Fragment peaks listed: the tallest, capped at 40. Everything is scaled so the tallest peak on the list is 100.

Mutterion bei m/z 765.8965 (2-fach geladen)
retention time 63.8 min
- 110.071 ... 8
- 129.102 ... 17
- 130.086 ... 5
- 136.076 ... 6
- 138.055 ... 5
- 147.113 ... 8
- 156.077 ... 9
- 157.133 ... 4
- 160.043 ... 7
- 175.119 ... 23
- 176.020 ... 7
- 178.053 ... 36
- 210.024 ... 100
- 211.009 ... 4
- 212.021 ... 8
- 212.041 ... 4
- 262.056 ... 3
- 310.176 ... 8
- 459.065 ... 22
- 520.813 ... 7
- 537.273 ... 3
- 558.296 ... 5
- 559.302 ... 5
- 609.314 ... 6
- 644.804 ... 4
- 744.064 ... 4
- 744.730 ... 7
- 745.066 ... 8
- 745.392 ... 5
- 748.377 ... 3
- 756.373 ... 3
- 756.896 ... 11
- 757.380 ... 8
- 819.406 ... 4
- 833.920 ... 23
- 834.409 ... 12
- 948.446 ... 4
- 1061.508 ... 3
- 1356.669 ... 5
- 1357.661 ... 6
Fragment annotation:
| m/z | ion |
|---|---|
| 175.119 | y1+ +R |
| 819.406 | y9+ |
| 948.446 | y10+ +E |
| 1061.508 | y11+ +L |
| 609.314 | y12++ +R |
| 1356.669 | b14+ |
| 157.133 | a2+ |
| 756.896 | precursor-H2O++ |
| 757.380 | precursor-NH3++ |
| 1357.661 | b14+ M+1 |
Ranked matches: {"AIERLEGSSGGIGER": 0.90}
Mods: none; Formula: C62H107N21O24; Mass error: -0.9 ppm; Explained intensity: 18%

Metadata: Species in the dataset: Homo sapiens and Mus musculus. Protein cleavage by trypsin. The mass spectrometer was Q Exactive.